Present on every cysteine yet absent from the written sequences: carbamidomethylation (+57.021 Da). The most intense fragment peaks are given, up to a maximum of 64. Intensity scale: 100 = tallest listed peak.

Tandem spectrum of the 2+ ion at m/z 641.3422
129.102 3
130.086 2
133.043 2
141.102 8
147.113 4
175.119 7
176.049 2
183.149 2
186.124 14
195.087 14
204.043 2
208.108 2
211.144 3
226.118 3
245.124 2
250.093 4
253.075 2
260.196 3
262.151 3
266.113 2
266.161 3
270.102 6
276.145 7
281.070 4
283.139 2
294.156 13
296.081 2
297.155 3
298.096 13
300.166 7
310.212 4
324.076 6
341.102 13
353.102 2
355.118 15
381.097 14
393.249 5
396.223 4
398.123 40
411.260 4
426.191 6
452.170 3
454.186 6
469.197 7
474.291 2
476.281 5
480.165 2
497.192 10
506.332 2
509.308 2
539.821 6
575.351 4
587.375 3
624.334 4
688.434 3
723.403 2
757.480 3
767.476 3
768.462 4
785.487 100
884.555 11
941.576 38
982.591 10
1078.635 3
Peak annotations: 175.12 y(1), 262.15 y(2), 476.28 y(4), 575.35 y(5), 688.43 y(6), 785.49 y(7), 393.25 y(7)(2+), 884.56 y(8), 941.58 y(9), 1078.64 y(10), 539.82 y(10)(2+), 204.04 b(1), 341.10 b(2), 398.12 b(3), 497.19 b(4), 245.12 y(2)-17, 767.48 y(7)-18, 768.46 y(7)-17, 176.05 a(1), 469.20 a(4), 183.15 internal PL-28, 195.09 internal HG, 211.14 internal PL, 294.16 internal HGV, 310.21 internal VPL, 411.26 internal PLVT, 133.04 immonium C(cam)
Sequence: (+43.01)-CHGVPLVTISR (99%)
Precursor mass error: +3.0 ppm; Measured neutral mass: 1280.670 Da; Order not fixed by the main ion series: T8-I9

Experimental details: The specimen is from Homo sapiens. Experimental condition: clinical group: histologically normal; time: fetal; material: brain; extract: basic reversed-phase peptide fractionation; method: basic reversed-phase fractionation, LTQ Orbitrap Elite; fraction: 21. The peptides result from digestion with trypsin. Tandem mass spectra were obtained by HCD.